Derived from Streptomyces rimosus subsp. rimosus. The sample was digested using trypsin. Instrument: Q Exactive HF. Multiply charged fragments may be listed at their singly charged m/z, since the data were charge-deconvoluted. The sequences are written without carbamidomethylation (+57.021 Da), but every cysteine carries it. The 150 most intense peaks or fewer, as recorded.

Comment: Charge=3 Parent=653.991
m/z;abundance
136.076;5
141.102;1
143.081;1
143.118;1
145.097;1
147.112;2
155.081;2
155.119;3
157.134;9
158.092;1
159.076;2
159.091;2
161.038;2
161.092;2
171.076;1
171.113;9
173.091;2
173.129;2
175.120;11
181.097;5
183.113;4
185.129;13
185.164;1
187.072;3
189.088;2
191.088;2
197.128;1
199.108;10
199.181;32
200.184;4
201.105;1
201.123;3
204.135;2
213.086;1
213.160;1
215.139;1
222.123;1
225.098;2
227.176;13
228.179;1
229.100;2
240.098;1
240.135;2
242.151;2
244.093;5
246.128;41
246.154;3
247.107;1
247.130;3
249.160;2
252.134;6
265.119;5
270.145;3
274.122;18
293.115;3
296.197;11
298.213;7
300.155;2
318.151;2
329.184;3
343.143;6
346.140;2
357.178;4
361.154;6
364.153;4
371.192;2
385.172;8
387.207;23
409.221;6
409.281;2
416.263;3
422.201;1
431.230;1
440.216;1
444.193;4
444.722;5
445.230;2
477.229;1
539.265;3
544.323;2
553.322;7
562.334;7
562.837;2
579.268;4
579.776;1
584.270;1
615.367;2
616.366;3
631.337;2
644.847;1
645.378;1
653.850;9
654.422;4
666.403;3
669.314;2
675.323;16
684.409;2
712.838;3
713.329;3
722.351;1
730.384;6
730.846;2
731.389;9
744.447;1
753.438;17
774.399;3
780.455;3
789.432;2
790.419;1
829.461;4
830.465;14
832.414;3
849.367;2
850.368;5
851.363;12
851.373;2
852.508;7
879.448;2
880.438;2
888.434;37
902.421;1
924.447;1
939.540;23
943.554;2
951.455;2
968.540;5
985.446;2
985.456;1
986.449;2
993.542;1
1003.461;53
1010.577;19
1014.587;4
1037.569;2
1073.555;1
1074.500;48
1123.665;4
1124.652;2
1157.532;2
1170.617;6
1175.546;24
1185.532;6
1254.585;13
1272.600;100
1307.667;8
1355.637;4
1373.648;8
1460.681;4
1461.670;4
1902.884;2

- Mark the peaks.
    175.120 y1 +R
  246.154 y2 +A
  409.221 y3 +Y
  675.323 y5 +HE
  774.399 y6 +V
  888.434 y8 +GG
  444.722 y8²⁺
  1003.461 y9 +N[+0.9840]
  1074.500 y10 +A
  1175.546 y11 +T
  1272.600 y12 +P
  1373.648 y13 +T
  1460.681 y14 +S
  730.846 y14²⁺
  227.176 b2 +LI
  387.207 b3 +C
  158.092 y1-NH3
  985.456 y9-H2O
  1157.532 y11-H2O
  579.268 y11-H2O²⁺
  1254.585 y12-H2O
  1355.637 y13-H2O
  199.181 a2
  145.097 int(TA-CO)
  155.081 int(TA-H2O)
  159.076 int(AN[+0.9840]-CO)
  161.092 int(ST-CO)
  171.076 int(ST-H2O)
  171.113 int(TP-CO)
  173.091 int(TA)
  173.129 int(IS-CO)
  181.097 int(TP-H2O)
  183.113 int(IS-H2O)
  187.072 int(AN[+0.9840])
  189.088 int(ST)
  199.108 int(TP)
  201.123 int(IS)
  244.093 int(AN[+0.9840]G)
  246.128 int(IC-CO)
  252.134 int(PTA-H2O)
  265.119 int(EY-CO)
  270.145 int(PTA)
  274.122 int(IC)
  293.115 int(EY)
  300.155 int(TPT)
  343.143 int(CIS-H2O)
  346.140 int(EYA-H2O)
  361.154 int(CIS)
  364.153 int(EYA)
  371.192 int(TPTA)
  385.172 int(PTAN[+0.9840])
  136.076 Imm-Y
  200.184 a2 13C
  228.179 b2 13C
  247.130 int(IC-CO) 13C

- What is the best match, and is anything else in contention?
  LICISTPTAN[+0.9840]GGVHEYAR - 0.99

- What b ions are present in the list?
  b2 and b3.

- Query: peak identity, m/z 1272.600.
  m/z 1272.600 is due to y12, that is, the last 12 residues (PTANGGVHEYAR), charge 1+.